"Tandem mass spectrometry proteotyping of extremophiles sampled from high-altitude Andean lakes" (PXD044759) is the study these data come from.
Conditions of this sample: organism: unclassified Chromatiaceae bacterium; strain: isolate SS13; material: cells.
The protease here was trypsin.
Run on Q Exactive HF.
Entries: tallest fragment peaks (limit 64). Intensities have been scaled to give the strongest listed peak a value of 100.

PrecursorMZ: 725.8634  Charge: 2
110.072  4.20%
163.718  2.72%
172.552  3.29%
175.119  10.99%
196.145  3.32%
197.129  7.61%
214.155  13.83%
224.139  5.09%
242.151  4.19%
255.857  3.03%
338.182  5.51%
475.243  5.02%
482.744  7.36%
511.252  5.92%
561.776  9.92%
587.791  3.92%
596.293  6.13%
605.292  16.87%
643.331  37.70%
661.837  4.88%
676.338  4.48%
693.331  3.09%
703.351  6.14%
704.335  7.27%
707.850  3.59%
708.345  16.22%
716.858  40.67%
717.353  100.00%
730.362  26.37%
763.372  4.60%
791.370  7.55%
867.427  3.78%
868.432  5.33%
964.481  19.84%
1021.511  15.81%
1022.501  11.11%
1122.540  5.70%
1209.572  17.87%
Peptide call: QLSTGPHSPAHYR
Confidence in the match: very high
Mods: none; Chemical formula: C63H95N21O19; Theoretical neutral mass: 1449.7113 Da; Precursor error: +0.6 ppm; Explained intensity: 84%; Bond coverage: 11 of 12; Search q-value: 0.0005; Precursor neutral mass: 1449.712 Da; Residues whose order the peaks leave open: P9-A10
Explained peaks:
- 110.072: H immonium
- 175.119: y1
- 214.155: a2
- 224.139: b2-H2O
- 242.151: b2
- 338.182: y2
- 475.243: y3
- 482.744: y8 2+
- 511.252: y9 2+
- 561.776: y10 2+
- 596.293: y11-H2O 2+
- 605.292: y11 2+
- 643.331: y5
- 661.837: y12 2+
- 703.351: b7-H2O
- 704.335: b7-NH3
- 716.858: precursor-H2O 2+
- 717.353: precursor-NH3 2+
- 730.362: y6
- 791.370: b8-NH3
- 867.427: y7
- 964.481: y8
- 1021.511: y9
- 1122.540: y10
- 1209.572: y11